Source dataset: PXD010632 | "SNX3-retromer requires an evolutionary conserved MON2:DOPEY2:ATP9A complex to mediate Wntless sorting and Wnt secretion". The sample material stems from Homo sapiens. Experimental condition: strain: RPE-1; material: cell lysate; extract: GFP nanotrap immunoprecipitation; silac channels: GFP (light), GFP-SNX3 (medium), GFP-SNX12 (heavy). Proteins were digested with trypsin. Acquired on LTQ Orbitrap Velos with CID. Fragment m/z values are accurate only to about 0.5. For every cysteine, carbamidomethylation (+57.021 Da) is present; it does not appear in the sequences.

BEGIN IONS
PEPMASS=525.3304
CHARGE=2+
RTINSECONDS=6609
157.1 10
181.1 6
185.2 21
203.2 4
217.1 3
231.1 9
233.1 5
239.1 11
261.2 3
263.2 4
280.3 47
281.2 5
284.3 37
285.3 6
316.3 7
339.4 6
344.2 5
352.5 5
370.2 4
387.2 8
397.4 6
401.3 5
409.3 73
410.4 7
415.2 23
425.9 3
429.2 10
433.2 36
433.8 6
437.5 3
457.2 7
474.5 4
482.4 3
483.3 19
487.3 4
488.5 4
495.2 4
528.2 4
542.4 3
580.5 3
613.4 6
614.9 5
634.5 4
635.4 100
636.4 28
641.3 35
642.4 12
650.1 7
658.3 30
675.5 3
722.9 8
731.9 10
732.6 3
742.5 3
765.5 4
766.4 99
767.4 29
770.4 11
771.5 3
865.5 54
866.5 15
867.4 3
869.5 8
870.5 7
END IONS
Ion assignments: 181.1 = y1 +R[+6.0201] | 280.3 = y2 +V | 409.3 = y3 +E | 635.4 = y5 +LL | 766.4 = y6 +M | 865.5 = y7 +V | 433.2 = y7^2+ | 185.2 = b2 +AL | 284.3 = b3 +V | 415.2 = b4 +M | 641.3 = b6 +LL | 770.4 = b7 +E | 869.5 = b8 +V | 263.2 = y2-17 | 157.1 = a2 | 613.4 = a6 | 410.4 = y3 13C | 636.4 = y5 13C | 642.4 = b6 13C | 767.4 = y6 13C | 771.5 = b7 13C | 866.5 = y7 13C
Candidate: ALVMLLEVR[+6.0201]
Assignment confidence: firm, 99%
Molecular formula: C41[13C]6H86N12O12S
Monoisotopic mass: 1048.6410 Da
Error: +5.0 ppm
Explained intensity: 72%
Backbone bonds with an ion: 6 of 8
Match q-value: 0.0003
Measured neutral mass: 1048.646 Da
Order taken from the database: A1-L2